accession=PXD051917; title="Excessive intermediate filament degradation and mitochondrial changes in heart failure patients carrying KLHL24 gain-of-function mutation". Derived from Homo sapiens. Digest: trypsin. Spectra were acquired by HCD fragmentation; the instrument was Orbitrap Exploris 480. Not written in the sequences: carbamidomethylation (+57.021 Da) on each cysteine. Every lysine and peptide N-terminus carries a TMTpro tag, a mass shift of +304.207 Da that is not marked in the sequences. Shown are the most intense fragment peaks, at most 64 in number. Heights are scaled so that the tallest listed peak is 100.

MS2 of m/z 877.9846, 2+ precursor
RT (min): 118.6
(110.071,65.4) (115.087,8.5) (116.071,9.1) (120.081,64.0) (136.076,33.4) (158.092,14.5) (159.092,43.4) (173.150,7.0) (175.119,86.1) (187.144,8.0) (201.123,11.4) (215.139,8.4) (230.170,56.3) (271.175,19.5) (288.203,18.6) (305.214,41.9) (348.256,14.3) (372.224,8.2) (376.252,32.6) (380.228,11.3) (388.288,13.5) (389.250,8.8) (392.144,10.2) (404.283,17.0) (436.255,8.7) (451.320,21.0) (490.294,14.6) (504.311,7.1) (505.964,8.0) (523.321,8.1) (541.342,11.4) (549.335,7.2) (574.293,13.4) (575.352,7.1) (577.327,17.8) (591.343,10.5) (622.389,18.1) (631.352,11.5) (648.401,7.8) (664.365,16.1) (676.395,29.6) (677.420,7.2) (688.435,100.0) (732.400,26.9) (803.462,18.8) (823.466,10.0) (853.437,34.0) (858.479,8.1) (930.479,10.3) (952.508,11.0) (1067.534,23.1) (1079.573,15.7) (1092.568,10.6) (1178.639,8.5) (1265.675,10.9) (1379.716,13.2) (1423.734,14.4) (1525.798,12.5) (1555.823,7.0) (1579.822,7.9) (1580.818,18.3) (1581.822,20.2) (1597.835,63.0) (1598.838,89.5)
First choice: ANSVFEDLSVTLR, 0.99
Formula: C71[13C]7H128N18[15N]2O25 | Precursor error: +0.7 ppm | Backbone bonds with an ion: 11 of 12 | Observed mass: 1753.955 Da
Peak assignments: y1 +R (175.119), y2 +L (288.203), y3 +T (389.250), y5 +SV (575.352), y6 +L (688.435), y7 +D (803.462), y9 +FE (1079.573), y10 +V (1178.639), y11 +S (1265.675), y12 +N (1379.716), b1 +A (376.252), b2 +N (490.294), b3 +S (577.327), b4 +V (676.395), b5 +F (823.466), b6 +E (952.508), b7 +D (1067.534), y1-NH3 (158.092), y2-NH3 (271.175), y3-NH3 (372.224), a1 (348.256), a3 (549.335), a4 (648.401), int TL-CO (187.144), int LS (201.123), int TL (215.139), int FED (392.144), Imm-F (120.081), whole tag (305.214)
Another precursor seems to contribute: AQSFDVASVPPVAEWAVPQSSR, charge 3, m/z 878.13; its peaks: b2 (504.311), y5 (574.293), b3 (591.343), b5 (853.437), y8 (930.479), y13 (1423.734)